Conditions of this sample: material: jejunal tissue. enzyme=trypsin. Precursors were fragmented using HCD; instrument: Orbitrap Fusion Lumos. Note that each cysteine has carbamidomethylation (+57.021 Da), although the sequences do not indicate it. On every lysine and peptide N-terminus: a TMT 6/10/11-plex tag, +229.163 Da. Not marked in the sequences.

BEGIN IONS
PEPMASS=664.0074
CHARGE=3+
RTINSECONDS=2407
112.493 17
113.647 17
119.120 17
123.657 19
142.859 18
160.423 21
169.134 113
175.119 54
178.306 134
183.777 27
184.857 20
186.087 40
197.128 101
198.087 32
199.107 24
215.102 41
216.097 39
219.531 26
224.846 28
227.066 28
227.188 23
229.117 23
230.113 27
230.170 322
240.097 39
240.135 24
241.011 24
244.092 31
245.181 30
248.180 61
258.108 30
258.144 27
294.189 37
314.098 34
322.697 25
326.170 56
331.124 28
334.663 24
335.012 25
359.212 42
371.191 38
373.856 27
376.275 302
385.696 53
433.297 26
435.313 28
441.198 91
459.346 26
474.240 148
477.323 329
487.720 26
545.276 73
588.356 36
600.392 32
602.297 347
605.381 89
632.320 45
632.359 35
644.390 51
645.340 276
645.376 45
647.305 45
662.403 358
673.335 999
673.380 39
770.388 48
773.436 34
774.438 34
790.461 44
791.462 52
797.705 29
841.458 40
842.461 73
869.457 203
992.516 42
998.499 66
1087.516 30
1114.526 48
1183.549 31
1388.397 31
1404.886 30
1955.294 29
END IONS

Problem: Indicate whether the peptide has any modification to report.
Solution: No reportable modification.

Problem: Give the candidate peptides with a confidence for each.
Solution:
#1 EDAGAPVEDSQGQTK | 99%

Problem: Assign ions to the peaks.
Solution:
mz,ion
673.34,b5
662.40,y4
602.30,b4
477.32,y2
230.17,tag ion
376.28,y1
645.34,a5
869.46,b7
474.24,b2
169.13,internal-PV-CO
197.13,internal-PV
441.20,internal-PVED
605.38,y3
545.28,b3
998.50,b8
326.17,internal-PVE
644.39,y4-H2O
770.39,b6
645.38,y4-NH3
790.46,y5
992.52,y7
359.21,b1
186.09,internal-QG
841.46,a7
216.10,internal-SQ
294.19,y3-H2O++
588.36,y3-NH3
774.44,y5-NH3 M+1
773.44,y5-NH3
198.09,internal-SQ-H2O
244.09,internal-DAG
331.12,internal-DSQ
230.11,internal-QT
322.70,y4-H2O++
229.12,internal-VE

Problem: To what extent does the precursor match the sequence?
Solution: Error -2.7 ppm vs. calculated m/z 664.0092.

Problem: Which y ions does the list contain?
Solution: y1, y2, y3, y4, y5 and y7.

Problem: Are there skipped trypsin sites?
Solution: None present.